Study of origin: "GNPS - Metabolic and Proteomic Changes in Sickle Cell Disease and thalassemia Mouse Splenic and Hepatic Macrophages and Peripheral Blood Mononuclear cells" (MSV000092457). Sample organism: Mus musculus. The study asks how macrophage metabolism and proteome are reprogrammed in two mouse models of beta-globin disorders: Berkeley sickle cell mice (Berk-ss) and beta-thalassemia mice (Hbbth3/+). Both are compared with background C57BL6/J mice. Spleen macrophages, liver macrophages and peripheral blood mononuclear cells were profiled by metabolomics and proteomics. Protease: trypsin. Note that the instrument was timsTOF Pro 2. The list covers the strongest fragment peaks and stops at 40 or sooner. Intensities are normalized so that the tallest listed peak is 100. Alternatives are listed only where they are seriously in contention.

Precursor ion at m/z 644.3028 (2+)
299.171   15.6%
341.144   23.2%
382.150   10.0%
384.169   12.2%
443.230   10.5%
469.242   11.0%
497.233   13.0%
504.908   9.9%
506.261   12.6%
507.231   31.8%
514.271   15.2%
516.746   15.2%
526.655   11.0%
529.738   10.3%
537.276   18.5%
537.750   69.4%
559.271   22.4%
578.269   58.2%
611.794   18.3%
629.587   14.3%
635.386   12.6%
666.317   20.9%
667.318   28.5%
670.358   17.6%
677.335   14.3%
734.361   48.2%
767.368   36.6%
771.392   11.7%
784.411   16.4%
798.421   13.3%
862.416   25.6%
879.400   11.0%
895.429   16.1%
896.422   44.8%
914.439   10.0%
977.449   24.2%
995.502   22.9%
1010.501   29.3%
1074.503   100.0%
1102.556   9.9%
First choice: NVPDQGVAGM[Oxidation]QR (prob. 99%)
Modified residues: oxidation on M10
Error: -9.8 ppm
Explained intensity: 53%
Bond coverage: 7 of 11
Organism: Mus musculus
Neutral mass: 1286.591 Da
Peptide ends: one end was not made by the enzyme
Residues whose order the peaks leave open: N1-V2, G9-R12
Ion assignments:
* 507.231 = y4
* 578.269 = y5 +A
* 677.335 = y6 +V
* 734.361 = y7 +G
* 862.416 = y8 +Q
* 977.449 = y9 +D
* 1074.503 = y10 +P
* 537.750 = y10 2+
* 514.271 = y5-CH4SO
* 670.358 = y7-CH4SO
* 798.421 = y8-CH4SO
* 1010.501 = y10-CH4SO
* 341.144 = int PDQ
* 497.233 = int PDQGV